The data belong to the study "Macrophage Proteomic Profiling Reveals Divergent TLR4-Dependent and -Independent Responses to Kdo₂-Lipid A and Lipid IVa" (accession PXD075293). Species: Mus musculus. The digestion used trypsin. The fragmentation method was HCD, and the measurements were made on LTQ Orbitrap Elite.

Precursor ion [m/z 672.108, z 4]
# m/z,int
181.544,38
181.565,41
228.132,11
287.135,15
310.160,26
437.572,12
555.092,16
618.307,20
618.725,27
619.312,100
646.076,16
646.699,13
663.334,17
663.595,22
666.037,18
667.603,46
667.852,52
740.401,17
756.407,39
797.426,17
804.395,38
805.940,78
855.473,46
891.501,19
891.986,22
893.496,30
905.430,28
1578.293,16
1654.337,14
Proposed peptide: TANLDKEVNKGDILVVATGQPEM[Oxidation]VK (very likely)
Theoretical neutral mass: 2684.4055 Da; Bond coverage: 7 of 24; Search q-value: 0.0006; Source protein: C-1-tetrahydrofolate synthase, cytoplasmic (Mthfd1, Q922D8); Residues: 199-223; Neutral mass: 2684.403 Da
Interpreted peaks:
y5	619.312
y5(2+)	310.160
y7	804.395
y8	905.430
b3	287.135
b14(2+)	756.407
b15(2+)	805.940
b16(2+)	855.473
b15-17(2+)	797.426
parent-18(4+)	667.603
parent-17(4+)	667.852